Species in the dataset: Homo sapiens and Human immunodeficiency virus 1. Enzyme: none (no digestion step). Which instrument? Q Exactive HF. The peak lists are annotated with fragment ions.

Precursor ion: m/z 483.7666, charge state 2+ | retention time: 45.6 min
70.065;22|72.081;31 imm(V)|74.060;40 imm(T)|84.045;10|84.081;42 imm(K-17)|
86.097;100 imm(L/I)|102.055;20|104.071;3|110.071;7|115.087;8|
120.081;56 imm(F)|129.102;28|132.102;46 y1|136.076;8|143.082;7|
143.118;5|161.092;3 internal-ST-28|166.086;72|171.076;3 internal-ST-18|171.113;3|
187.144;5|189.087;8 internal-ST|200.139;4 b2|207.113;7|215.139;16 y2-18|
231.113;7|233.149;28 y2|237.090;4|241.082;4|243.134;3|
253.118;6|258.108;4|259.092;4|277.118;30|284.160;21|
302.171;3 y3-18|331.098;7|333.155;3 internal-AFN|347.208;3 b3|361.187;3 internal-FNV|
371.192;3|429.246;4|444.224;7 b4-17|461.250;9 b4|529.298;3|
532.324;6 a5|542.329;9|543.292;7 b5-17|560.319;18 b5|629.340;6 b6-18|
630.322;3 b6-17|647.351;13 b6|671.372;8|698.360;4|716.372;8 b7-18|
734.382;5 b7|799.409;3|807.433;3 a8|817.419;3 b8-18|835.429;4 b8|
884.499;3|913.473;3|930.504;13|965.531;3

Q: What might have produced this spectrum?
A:
* KAFNVSSTL | confident, 99%